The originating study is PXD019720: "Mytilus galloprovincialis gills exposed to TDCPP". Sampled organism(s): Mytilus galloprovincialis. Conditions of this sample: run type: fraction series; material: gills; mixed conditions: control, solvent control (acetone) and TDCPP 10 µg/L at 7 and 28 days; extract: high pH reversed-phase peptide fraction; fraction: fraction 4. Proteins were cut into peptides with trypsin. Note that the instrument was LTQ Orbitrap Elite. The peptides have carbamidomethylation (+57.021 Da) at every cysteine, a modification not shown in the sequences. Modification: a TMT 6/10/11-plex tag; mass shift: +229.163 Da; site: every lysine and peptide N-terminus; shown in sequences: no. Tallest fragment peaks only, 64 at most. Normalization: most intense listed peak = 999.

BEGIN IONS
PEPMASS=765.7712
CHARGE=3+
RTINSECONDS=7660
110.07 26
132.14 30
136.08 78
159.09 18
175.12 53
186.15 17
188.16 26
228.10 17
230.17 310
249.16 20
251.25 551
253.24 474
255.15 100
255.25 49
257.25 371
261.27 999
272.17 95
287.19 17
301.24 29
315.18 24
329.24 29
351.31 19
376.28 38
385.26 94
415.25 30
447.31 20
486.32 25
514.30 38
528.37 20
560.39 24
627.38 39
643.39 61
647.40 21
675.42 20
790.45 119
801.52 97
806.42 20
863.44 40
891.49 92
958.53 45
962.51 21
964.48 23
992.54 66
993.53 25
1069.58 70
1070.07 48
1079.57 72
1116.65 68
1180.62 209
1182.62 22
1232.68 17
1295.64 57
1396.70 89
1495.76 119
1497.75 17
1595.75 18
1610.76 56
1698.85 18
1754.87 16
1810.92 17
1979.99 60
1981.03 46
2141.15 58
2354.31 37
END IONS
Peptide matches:
1) GQVYEGVWKDDIAK [0.90]
PTMs: only the fixed ones
Chemical formula: C97[13C]12H170N21[15N]3O29
Calculated mass: 2294.2879 Da
Explained intensity: 16%
Taxon: Mytilus galloprovincialis
Measured neutral mass: 2294.292 Da
Order taken from the database: Y4-E5, W8-K9
Fragment annotation: 136.08 -> immonium Y | 159.09 -> immonium W | 230.17 -> intact tag | 287.19 -> b1 | 376.28 -> y1 | 415.25 -> b2 | 447.31 -> y2 | 486.32 -> a3 | 560.39 -> y3 | 675.42 -> y4 | 790.45 -> y5 | 806.42 -> b5 | 863.44 -> b6 | 891.49 -> y11²⁺ | 962.51 -> b7